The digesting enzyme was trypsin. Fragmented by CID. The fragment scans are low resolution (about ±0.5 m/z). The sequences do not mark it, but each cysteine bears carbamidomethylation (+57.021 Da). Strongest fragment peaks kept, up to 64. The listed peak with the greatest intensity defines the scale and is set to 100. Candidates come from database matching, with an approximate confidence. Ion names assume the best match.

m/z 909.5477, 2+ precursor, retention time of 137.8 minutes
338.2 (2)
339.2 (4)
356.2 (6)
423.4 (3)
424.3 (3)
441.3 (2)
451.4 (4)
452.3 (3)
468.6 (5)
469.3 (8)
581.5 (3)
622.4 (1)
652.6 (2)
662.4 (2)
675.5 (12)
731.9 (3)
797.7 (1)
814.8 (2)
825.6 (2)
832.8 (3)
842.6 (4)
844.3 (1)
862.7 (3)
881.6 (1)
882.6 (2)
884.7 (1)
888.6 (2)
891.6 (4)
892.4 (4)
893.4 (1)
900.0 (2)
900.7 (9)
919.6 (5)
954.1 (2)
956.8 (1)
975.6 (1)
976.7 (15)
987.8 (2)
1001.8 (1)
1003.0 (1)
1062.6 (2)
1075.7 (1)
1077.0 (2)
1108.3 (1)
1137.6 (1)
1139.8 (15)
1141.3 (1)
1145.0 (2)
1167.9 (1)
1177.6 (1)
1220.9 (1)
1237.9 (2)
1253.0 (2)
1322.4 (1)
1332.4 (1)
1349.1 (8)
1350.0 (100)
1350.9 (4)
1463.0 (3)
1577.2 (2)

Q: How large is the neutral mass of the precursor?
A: From (m/z − 1.00728) × 2 we get 1817.081 Da.

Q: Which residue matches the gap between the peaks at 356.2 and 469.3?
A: The observed gap, 113.1, agrees with the residue mass of leucine or isoleucine (L/I), 113.1.

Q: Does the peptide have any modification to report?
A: Yes. Modification entry: a heavy SILAC label on R17.

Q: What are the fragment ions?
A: 468.6 [y4], 581.5 [y5], 652.6 [y6], 862.7 [y8], 919.6 [y9], 976.7 [y10], 1139.8 [y11], 1350.0 [y13], 675.5 [y13^2], 1463.0 [y14], 731.9 [y14^2], 1577.2 [y15], 356.2 [b3], 469.3 [b4], 842.6 [b7], 1350.9 [b13], 338.2 [b3-H2O], 339.2 [b3-NH3], 825.6 [b7-NH3], 900.7 [precursor-H2O^2]

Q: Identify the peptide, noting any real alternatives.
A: QLNIPIYGGPLALGLIR[Label:13C(6)15N(4)]
Confidence in the match: very high
Alternatives: -

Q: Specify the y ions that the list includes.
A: y4, y5, y6, y8, y9, y10, y11, y13, y14 and y15.